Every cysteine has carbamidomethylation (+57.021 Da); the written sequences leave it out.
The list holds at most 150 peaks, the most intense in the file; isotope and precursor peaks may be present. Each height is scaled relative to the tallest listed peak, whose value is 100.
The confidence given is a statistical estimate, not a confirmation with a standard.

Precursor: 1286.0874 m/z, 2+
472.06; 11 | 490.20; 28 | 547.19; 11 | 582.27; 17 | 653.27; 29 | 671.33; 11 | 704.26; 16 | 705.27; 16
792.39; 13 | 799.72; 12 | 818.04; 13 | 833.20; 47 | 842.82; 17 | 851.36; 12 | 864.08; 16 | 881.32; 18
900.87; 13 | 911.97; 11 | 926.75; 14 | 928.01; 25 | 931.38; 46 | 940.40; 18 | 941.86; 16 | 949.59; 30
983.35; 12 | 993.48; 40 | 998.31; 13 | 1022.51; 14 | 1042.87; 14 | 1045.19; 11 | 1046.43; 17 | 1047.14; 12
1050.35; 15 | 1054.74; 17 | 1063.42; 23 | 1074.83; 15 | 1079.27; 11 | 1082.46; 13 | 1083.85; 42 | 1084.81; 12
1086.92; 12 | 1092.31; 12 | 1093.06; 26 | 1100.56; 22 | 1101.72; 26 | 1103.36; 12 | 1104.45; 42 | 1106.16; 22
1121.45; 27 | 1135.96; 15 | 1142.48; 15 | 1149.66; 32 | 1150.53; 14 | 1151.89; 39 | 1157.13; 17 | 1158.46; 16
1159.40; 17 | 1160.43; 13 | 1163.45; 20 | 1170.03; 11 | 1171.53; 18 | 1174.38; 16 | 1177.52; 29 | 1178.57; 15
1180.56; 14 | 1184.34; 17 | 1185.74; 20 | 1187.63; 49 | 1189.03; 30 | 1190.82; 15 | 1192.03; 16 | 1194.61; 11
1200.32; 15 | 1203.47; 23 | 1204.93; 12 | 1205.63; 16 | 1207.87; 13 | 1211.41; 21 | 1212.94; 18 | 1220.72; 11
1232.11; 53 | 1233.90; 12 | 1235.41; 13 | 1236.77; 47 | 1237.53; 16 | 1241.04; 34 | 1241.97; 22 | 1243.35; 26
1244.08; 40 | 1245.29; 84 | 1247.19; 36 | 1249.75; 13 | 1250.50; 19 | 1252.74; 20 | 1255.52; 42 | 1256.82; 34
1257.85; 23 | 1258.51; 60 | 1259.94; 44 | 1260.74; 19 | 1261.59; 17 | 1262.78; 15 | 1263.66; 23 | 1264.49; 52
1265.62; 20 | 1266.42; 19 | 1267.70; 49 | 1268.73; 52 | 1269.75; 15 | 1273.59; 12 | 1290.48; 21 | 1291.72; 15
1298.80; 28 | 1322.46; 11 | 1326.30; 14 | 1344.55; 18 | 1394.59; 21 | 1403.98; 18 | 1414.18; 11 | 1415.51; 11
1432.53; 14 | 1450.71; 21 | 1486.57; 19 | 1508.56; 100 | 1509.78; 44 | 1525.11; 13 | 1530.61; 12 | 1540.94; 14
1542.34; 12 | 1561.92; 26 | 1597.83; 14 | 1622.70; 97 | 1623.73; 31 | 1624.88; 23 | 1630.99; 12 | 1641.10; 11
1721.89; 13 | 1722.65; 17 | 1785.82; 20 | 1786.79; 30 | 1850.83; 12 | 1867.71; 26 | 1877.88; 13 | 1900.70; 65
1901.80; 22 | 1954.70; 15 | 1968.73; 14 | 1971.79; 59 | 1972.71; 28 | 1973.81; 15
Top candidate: SGLLTQADYNNLCQCETLDDIK 99%
Mods: only the fixed ones | Chemical formula: C106H171N29O41S2 | Calculated mass: 2570.1629 Da | Precursor mass error: -1.0 ppm | Share of listed intensity explained: 29% | Bonds covered: 14 of 21 | Residues whose order the peaks leave open: S1-T5, D19-K22
Fragment assignments:
| m/z | ion |
|---|---|
| 490.20 | y4 |
| 582.27 | b6-H2O |
| 653.27 | b7-H2O |
| 671.33 | b7 |
| 704.26 | y6 |
| 833.20 | y7 |
| 931.38 | b9-H2O |
| 993.48 | y8 |
| 1046.43 | b10-NH3 |
| 1050.35 | y17++ |
| 1063.42 | b10 |
| 1104.45 | y9-NH3 |
| 1121.45 | y9 |
| 1177.52 | b11 |
| 1178.57 | b11 isotope |
| 1264.49 | y10-NH3 |
| 1265.62 | y10-NH3 isotope |
| 1273.59 | b12-NH3 |
| 1290.48 | b12 |
| 1394.59 | y11 |
| 1508.56 | y12 |
| 1622.70 | y13 |
| 1623.73 | y13 isotope |
| 1785.82 | y14 |
| 1867.71 | b16 |
| 1900.70 | y15 |
| 1901.80 | y15 isotope |
| 1954.70 | y16-NH3 |
| 1968.73 | b17 |
| 1971.79 | y16 |
| 1972.71 | y16 isotope |

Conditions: Protein digestion was performed with trypsin. Ions fragmented via CID. The fragment scans are low resolution (about ±0.5 m/z).